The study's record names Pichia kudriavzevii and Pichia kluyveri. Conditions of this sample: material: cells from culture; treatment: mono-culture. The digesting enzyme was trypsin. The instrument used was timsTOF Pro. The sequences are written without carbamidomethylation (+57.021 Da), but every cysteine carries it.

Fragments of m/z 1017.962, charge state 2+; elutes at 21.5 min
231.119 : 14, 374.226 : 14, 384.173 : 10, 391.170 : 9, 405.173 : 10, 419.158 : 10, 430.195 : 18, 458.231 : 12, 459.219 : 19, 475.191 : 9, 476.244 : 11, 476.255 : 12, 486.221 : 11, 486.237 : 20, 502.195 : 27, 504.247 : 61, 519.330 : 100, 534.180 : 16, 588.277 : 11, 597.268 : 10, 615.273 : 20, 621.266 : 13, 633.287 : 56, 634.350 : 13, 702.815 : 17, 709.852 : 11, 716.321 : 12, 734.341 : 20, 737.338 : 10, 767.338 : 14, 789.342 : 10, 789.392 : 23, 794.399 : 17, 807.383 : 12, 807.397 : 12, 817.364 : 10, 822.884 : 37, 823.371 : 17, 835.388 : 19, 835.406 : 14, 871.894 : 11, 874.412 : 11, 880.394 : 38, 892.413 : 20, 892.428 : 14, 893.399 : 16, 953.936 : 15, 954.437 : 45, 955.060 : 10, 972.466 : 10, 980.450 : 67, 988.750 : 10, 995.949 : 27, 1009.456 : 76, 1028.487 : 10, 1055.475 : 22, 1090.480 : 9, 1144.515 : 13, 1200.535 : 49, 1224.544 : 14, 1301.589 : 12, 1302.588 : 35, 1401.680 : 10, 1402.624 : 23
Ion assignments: 519.33 y4, 634.35 y5 +D, 794.40 y6 +C, 980.45 y8 +AD, 1200.54 y10 +GY, 1301.59 y11 +T, 1402.62 y12 +T, 822.88 y14++ +LE, 880.39 y15++ +D, 953.94 y16++ +F, 504.25 b5, 633.29 b6 +E, 734.34 b7 +T, 835.39 b8 +T, 892.41 b9 +G, 1055.48 b10 +Y, 871.89 y15-NH3++, 486.24 b5-H2O, 615.27 b6-H2O, 716.32 b7-H2O, 817.36 b8-H2O, 476.26 a5, 1009.46 precursor-NH3++
Possible sequences:
1. GAFDLETTGYADCDPFKK	99%
Theoretical neutral mass: 2033.9041 Da
Intensity explained: 55%
Bond coverage: 12 of 17
Source protein: Cell wall protein ECM33 (BOH78_2174, A0A099P168)
Residues: 332-349
Taxon: Pichia kudriavzevii
Residues whose order the peaks leave open: G1-A2, A11-D12, P15-K18